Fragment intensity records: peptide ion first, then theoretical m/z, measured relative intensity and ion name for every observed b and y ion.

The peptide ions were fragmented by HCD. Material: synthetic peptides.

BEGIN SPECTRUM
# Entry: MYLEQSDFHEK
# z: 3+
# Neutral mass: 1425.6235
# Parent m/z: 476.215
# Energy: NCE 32
Peak|m/z|I|annotation
1|147.1128|100|y1
2|207.1108|6|y3++
3|276.1554|14|y2
4|280.6450|5|y4++
5|295.1111|19|b2
6|381.6745|2|y6++
7|408.1952|5|b3
8|413.2143|23|y3
9|445.7038|3|y7++
10|510.2251|5|y8++
11|560.2827|22|y4
12|566.7671|7|y9++
13|648.2988|4|y10++
14|675.3097|14|y5
15|762.3417|33|y6
16|890.4003|15|y7
17|1019.4429|19|y8
END SPECTRUM

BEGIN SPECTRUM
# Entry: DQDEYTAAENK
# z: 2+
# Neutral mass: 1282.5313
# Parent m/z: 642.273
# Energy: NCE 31
Peak|m/z|I|annotation
1|147.1128|34|y1
2|244.0928|52|b2
3|261.1557|47|y2
4|359.1198|31|b3
5|390.1983|21|y3
6|461.2354|37|y4
7|488.1623|13|b4
8|532.2725|35|y5
9|633.3203|100|y6
10|796.3835|84|y7
11|925.4261|32|y8
12|1040.4531|67|y9
END SPECTRUM

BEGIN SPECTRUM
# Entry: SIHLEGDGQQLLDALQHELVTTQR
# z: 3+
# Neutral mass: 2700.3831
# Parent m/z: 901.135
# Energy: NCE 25
Peak|m/z|I|annotation
1|175.1190|7|y1
2|201.1234|3|b2
3|303.1775|3|y2
4|338.1823|100|b3
5|404.2252|6|y3
6|451.2664|51|b4
7|469.2223|1|b9++
8|492.2671|19|y8++
9|505.2729|21|y4
10|533.2516|7|b10++
11|556.2964|5|y9++
12|580.3090|45|b5
13|589.7936|9|b11++
14|604.3413|12|y5
15|612.8384|6|y10++
16|637.3304|7|b6
17|646.3357|3|b12++
18|648.3569|25|y11++
19|703.8492|8|b13++
20|705.8704|7|y12++
21|717.4254|12|y6
22|739.3677|7|b14++
23|752.3574|14|b7
24|762.4125|5|y13++
25|795.9097|3|b15++
26|818.9545|5|y14++
27|846.4680|15|y7
28|859.9390|3|b16++
29|882.9838|5|y15++
30|928.4685|6|b17++
31|937.4374|5|b9
32|947.0131|1|y16++
33|975.5238|20|y17++
34|983.5269|19|y8
35|992.9898|7|b18++
36|1033.0372|8|y18++
37|1049.5319|5|b19++
38|1061.5480|45|y19++
39|1065.4960|4|b10
40|1099.0660|6|b20++
41|1111.5854|10|y9
42|1126.0693|43|y20++
43|1178.5801|3|b11
44|1182.6113|42|y21++
45|1224.6696|3|y10
46|1251.1407|5|y22++
47|1291.6641|2|b12
48|1295.7067|3|y11
49|1406.6910|5|b13
50|1410.7335|5|y12
51|1477.7281|2|b14
52|1523.8176|2|y13
53|1590.8123|1|b15
54|1718.8708|1|b16
END SPECTRUM

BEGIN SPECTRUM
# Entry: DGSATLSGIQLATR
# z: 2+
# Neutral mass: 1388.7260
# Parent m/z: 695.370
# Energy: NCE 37
Peak|m/z|I|annotation
1|173.0557|10|b2
2|175.1190|23|y1
3|260.0877|16|b3
4|276.1666|17|y2
5|331.1248|3|b4
6|347.2037|9|y3
7|432.1725|3|b5
8|460.2878|7|y4
9|588.3464|17|y5
10|701.4304|5|y6
11|758.4519|41|y7
12|845.4839|100|y8
13|958.5680|45|y9
14|1059.6157|33|y10
15|1130.6528|4|y11
END SPECTRUM

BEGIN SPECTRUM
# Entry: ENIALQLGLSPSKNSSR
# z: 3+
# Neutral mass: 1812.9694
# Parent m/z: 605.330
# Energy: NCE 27
Peak|m/z|I|annotation
1|175.1190|1|y1
2|244.0928|19|b2
3|262.1510|1|y2
4|296.1641|1|y5++
5|349.1830|1|y3
6|357.1768|6|b3
7|388.2065|5|y7++
8|428.2140|3|b4
9|431.7225|8|y8++
10|463.2259|1|y4
11|488.2645|2|y9++
12|516.7753|26|y10++
13|541.2980|1|b5
14|573.3173|32|y11++
15|591.3209|1|y5
16|637.3466|54|y12++
17|669.3566|1|b6
18|676.3826|2|b13++
19|678.3529|1|y6
20|693.8886|76|y13++
21|729.4072|100|y14++
22|775.4057|8|y7
23|782.4407|1|b7
24|785.9492|30|y15++
25|839.4622|1|b8
26|842.9706|2|y16++
27|862.4377|7|y8
28|975.5218|2|y9
29|1032.5432|6|y10
30|1145.6273|3|y11
31|1273.6859|1|y12
END SPECTRUM

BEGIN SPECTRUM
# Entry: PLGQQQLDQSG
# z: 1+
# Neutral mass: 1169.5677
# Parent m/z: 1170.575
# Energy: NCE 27
Peak|m/z|I|annotation
1|211.1441|3|b2
2|268.1656|2|b3
3|291.1299|2|y3
4|396.2242|27|b4
5|406.1569|2|y4
6|519.2409|4|y5
7|524.2827|42|b5
8|647.2995|11|y6
9|652.3413|54|b6
10|765.4254|63|b7
11|775.3581|15|y7
12|880.4523|100|b8
13|903.4166|3|y8
14|960.4381|12|y9
15|1008.5109|43|b9
16|1073.5222|6|y10
17|1095.5430|31|b10
END SPECTRUM

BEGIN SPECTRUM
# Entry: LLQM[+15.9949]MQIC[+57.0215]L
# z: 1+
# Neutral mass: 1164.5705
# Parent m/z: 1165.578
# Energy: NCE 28
Peak|m/z|I|annotation
1|292.1326|12|y2
2|355.2340|33|b3
3|405.2166|7|y3
4|502.2694|42|b4
5|533.2752|7|y4
6|633.3099|61|b5
7|761.3685|100|b6
8|874.4525|69|b7
9|1034.4832|32|b8
END SPECTRUM

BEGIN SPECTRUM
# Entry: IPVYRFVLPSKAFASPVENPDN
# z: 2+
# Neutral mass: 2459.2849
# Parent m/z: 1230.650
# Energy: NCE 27
Peak|m/z|I|annotation
1|345.1405|15|y3
2|459.1834|21|y4
3|588.2260|5|y5
4|784.3472|44|y7
5|871.3792|21|y8
6|875.5138|27|b7
7|937.0403|17|b17++
8|988.5978|86|b8
9|1001.5616|31|b18++
10|1058.5831|100|b19++
11|1076.0471|6|y19++
12|1089.4847|6|y10
13|1160.5219|7|y11
14|1164.6229|44|b21++
15|1172.6826|6|b10
16|1174.1077|12|y21++
17|1300.7776|15|b11
18|1371.8147|16|b12
19|1472.7015|29|y14
20|1518.8832|12|b13
21|1585.7856|5|y15
22|1589.9203|15|b14
23|1676.9523|19|b15
END SPECTRUM

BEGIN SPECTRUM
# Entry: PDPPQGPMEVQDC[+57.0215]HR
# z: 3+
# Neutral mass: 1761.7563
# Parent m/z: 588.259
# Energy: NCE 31
Peak|m/z|I|annotation
1|104.0514|1|immonium M
2|175.1190|12|y1
3|213.0870|42|b2
4|236.6079|5|y3++
5|294.1214|2|y4++
6|310.1397|5|b3
7|312.1779|7|y2
8|358.1507|10|y5++
9|407.6849|11|y6++
10|472.2061|28|y7++
11|472.2085|28|y3
12|535.2511|5|b5
13|586.2528|8|y9++
14|587.2355|40|y4
15|592.2725|19|b6
16|614.7635|16|y10++
17|678.7928|2|y11++
18|715.2940|58|y5
19|727.3192|51|y12++
20|775.8456|100|y13++
21|814.3624|18|y6
22|820.3658|7|b8
23|943.4050|15|y7
24|949.4084|10|b9
25|1074.4456|3|y8
26|1171.4983|5|y9
27|1228.5198|12|y10
END SPECTRUM

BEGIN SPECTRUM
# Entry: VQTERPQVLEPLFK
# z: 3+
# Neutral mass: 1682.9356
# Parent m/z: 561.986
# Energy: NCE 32
Peak|m/z|I|annotation
1|147.1128|27|y1
2|228.1343|30|b2
3|252.6627|1|y4++
4|294.1812|50|y2
5|329.1819|1|b3
6|356.1928|1|b6++
7|407.2653|3|y3
8|420.2221|3|b7++
9|469.7563|2|b8++
10|504.3181|42|y4
11|535.8159|2|y9++
12|590.8196|2|b10++
13|613.8664|3|y10++
14|633.3607|5|y5
15|678.3877|10|y11++
16|711.3784|7|b6
17|728.9116|100|y12++
18|746.4447|6|y6
19|792.9409|21|y13++
20|839.4370|3|b7
21|845.5131|2|y7
22|938.5054|2|b8
23|1051.5895|2|b9
24|1070.6245|2|y9
25|1180.6321|2|b10
END SPECTRUM

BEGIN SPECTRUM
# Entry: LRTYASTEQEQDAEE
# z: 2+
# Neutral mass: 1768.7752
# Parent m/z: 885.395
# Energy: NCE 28
Peak|m/z|I|annotation
1|148.0604|26|y1
2|270.1924|20|b2
3|277.1030|51|y2
4|348.1401|22|y3
5|371.2401|10|b3
6|461.7351|5|b8++
7|463.1671|21|y4
8|525.7643|14|b9++
9|534.3035|37|b4
10|590.2856|29|b10++
11|591.2256|24|y5
12|605.3406|96|b5
13|654.3149|17|b11++
14|692.3726|50|b6
15|711.8284|94|b12++
16|720.2682|8|y6
17|747.3470|42|b13++
18|793.4203|49|b7
19|811.8683|34|b14++
20|848.3268|11|y7
21|922.4629|100|b8
22|977.3694|4|y8
23|1050.5215|89|b9
24|1078.4171|3|y9
25|1165.4491|5|y10
26|1179.5641|90|b10
27|1307.6227|70|b11
28|1422.6495|55|b12
29|1493.6866|51|b13
30|1622.7292|4|b14
END SPECTRUM

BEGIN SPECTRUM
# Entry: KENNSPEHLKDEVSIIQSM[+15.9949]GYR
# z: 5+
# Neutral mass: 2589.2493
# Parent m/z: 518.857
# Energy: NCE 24
Peak|m/z|I|annotation
1|175.1190|7|y1
2|271.6232|11|y4++
3|315.1392|25|y5++
4|338.1823|6|y2
5|379.1685|4|y6++
6|395.2037|100|y3
7|435.7105|3|y7++
8|468.7121|4|b8++
9|486.2307|3|b4
10|492.2526|4|y8++
11|507.5828|13|b13+++
12|536.5935|20|b14+++
13|542.2391|35|y4
14|573.2627|2|b5
15|574.2882|66|b15+++
16|611.9829|21|b16+++
17|629.2712|81|y5
18|654.6691|8|b17+++
19|673.3386|3|y17+++
20|683.6797|4|b18+++
21|711.3364|6|b12++
22|757.3298|12|y6
23|760.8706|8|b13++
24|804.3867|32|b14++
25|860.9286|65|b15++
26|870.4138|3|y7
27|917.4707|9|b16++
END SPECTRUM

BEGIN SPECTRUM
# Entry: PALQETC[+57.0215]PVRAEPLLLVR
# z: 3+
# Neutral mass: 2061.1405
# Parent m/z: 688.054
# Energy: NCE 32
Peak|m/z|I|annotation
1|169.0972|100|b2
2|175.1190|19|y1
3|274.1874|1|y2
4|282.1812|36|b3
5|355.7498|3|y6++
6|387.2714|1|y3
7|410.2398|12|b4
8|500.3555|2|y4
9|533.8402|4|y9++
10|539.2824|6|b5
11|576.7952|2|b10++
12|612.3137|1|b11++
13|631.9008|17|y11++
14|640.3301|1|b6
15|676.8350|4|b12++
16|710.4923|19|y6
17|711.9161|16|y12++
18|725.3614|2|b13++
19|762.4399|47|y13++
20|781.9034|2|b14++
21|826.9612|67|y14++
22|890.9905|89|y15++
23|910.5720|3|y8
24|947.5326|84|y16++
25|983.0511|62|y17++
END SPECTRUM